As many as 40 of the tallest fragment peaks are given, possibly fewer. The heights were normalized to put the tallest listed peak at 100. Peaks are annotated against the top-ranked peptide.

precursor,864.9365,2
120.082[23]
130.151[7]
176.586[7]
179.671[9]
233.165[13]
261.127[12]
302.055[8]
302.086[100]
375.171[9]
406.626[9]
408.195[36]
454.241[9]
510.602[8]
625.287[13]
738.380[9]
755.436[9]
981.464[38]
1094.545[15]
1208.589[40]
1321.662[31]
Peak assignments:
- y5, 625.287
- y6 +I, 738.380
- y8 +NE, 981.464
- y9 +L, 1094.545
- y10 +N, 1208.589
- y11 +L, 1321.662
- b3 +FLM(ox), 408.195
- a2, 233.165
- internal LM(ox), 261.127
- internal M(ox)LN, 375.171
- F immonium, 120.082
Interpretation: FLM(ox)LNLNEIESSFR
Confidence: 90%
Molecular formula: C77H121N19O24S | Calculated mass: 1727.8553 Da | Mass error: +1.8 ppm | Explained intensity: 59% | Cleavages seen: 6 of 13 | Neutral mass: 1727.858 Da

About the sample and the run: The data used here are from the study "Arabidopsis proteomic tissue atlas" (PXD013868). The biological material was derived from Arabidopsis thaliana. The protease here was trypsin. Note that the data were acquired on Q Exactive HF with HCD fragmentation.